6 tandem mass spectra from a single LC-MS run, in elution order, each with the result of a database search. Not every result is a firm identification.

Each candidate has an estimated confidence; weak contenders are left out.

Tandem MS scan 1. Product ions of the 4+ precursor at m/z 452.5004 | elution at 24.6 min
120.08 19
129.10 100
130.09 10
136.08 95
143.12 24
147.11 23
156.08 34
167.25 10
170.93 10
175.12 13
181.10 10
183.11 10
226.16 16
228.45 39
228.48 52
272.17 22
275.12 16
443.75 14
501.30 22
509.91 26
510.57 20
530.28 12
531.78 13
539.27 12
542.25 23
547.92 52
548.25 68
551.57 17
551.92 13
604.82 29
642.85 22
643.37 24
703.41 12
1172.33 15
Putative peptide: unidentified

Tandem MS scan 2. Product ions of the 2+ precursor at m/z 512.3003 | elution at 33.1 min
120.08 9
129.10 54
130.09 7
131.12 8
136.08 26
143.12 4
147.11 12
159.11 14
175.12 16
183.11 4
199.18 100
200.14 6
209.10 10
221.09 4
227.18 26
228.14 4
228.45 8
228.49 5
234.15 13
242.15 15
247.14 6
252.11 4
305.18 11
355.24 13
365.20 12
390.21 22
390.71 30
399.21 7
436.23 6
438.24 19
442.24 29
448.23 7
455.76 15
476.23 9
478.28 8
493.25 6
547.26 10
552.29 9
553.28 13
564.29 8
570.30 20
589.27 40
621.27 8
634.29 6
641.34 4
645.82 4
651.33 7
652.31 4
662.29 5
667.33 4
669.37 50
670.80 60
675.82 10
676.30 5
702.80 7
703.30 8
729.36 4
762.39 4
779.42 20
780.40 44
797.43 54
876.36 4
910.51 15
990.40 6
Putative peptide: unassigned

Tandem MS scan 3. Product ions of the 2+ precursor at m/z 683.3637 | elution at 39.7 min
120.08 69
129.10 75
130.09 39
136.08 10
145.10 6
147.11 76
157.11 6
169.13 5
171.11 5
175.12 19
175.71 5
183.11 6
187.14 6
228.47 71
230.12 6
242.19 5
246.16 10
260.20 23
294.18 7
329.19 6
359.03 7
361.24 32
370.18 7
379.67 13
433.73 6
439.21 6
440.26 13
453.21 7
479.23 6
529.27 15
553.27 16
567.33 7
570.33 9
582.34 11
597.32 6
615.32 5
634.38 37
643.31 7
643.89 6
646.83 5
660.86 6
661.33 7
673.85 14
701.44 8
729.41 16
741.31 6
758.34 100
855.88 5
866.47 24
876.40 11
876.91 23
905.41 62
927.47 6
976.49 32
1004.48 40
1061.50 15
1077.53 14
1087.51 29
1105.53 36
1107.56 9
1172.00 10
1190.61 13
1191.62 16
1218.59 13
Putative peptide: unknown

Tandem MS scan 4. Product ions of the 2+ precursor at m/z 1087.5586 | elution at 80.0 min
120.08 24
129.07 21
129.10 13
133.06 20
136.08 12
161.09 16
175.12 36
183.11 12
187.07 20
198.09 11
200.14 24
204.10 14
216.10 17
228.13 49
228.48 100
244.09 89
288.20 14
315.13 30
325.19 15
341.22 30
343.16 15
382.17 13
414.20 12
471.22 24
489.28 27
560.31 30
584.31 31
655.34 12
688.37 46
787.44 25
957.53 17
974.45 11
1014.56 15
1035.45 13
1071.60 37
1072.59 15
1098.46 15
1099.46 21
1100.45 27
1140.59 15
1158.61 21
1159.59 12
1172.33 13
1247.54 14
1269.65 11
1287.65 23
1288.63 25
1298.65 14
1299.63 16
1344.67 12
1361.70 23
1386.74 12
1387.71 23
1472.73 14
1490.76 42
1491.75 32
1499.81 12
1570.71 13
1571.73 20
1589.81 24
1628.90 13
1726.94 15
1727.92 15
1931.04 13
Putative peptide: no confident match

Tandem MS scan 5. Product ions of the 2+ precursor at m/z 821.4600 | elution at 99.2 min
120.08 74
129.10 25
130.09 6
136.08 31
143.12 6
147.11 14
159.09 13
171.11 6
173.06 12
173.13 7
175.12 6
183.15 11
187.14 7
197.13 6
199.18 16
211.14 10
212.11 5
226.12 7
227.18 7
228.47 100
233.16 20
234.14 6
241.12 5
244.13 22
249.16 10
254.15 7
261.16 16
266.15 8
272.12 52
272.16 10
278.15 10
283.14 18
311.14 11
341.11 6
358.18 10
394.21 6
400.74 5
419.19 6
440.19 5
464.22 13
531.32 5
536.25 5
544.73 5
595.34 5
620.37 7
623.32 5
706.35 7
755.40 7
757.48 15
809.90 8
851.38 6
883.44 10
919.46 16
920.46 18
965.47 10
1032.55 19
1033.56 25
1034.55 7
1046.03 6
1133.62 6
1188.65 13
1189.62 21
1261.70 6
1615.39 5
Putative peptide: no peptide assigned
A peptide near this m/z would explain some peaks: DGVFLYFEDNAGVIVNNKGEMK/3 at m/z 820.40, with y1 147.11, b2 173.06, b3 272.12, y2 278.15, b4 419.19, y4 464.22, y6 706.35, y8 919.46, y9 1032.55, y11 1188.65

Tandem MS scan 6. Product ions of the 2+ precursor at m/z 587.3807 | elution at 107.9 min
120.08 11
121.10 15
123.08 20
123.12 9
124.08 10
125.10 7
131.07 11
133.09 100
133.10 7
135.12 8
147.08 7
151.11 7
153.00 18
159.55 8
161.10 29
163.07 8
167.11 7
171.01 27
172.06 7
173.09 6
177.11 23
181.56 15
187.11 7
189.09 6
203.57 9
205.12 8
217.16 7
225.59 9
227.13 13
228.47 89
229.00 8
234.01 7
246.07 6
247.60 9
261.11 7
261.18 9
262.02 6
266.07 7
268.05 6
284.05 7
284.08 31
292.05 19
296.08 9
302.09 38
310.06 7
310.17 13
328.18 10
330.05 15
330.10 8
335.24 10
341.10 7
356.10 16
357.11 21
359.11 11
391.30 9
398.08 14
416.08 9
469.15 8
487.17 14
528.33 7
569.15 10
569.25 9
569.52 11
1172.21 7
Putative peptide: no reliable match

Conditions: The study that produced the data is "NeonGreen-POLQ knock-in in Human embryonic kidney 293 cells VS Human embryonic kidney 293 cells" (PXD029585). The material is from Homo sapiens. Nuclear extracts (5 mg) immunoprecipitated with mNeonGreen-Trap magnetic agarose beads, on-bead trypsin/LysC digestion, C18 StageTip desalting; label-free nanoLC-MS/MS on Orbitrap Exploris 480. Experimental condition: strain: HEK-293T; material: nuclear extract; extract: mNeonGreen-Trap immunoprecipitation. The protease used was trypsin. For these measurements the instrument was Orbitrap Exploris 480 and fragmentation was done by HCD.